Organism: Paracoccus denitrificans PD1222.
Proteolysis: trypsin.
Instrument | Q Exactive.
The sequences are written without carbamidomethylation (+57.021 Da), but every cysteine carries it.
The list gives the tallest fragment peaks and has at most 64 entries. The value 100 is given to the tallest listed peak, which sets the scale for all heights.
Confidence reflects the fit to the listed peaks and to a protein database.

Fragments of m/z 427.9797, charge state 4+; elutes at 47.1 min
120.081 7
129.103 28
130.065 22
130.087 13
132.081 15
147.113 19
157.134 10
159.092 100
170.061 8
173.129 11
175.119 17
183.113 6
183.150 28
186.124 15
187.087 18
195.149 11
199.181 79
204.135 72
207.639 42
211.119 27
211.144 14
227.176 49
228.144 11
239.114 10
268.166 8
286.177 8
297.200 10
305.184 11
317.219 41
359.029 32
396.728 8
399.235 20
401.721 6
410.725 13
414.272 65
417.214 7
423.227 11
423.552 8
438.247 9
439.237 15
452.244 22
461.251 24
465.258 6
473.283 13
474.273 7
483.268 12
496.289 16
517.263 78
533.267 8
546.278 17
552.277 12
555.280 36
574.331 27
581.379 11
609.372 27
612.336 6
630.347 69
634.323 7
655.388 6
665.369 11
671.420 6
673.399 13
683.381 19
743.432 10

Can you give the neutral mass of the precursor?
Multiplying (m/z − 1.00728) by 4 gives a neutral mass of 1707.890 Da.

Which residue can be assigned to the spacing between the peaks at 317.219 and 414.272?
The separation is 97.053, consistent with proline (P) at residue mass 97.053.

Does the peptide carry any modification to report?
No, there is none to report.

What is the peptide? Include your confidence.
ARPGTVTHTMGWPLGK (very high, 99%)

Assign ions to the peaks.
y1-H2O (129.10) | y1-NH3 (130.09) | y1 (147.11) | W immonium (159.09) | internal PL-CO (183.15) | y2-H2O (186.12) | y2 (204.14) | y4^2 (207.64) | b2-NH3 (211.12) | internal PL (211.14) | b2 (228.14) | internal TH (239.11) | internal PLG (268.17) | a3 (297.20) | y3 (317.22) | b8-H2O^2 (401.72) | b8^2 (410.73) | y4 (414.27) | b9-H2O^2 (452.24) | b9^2 (461.25) | b5-H2O (465.26) | b5 (483.27) | b11-H2O^2 (546.28) | b11^2 (555.28) | a7 (655.39) | b7-H2O (665.37) | b7 (683.38)
Apparently also in the isolation window: RLEPIVTNAIR, 3+, precursor 427.93. Ions: y1 (175.12) | b3 (399.24) | y4 (473.28) | b4 (496.29) | y5 (574.33) | b5 (609.37) | y6 (673.40)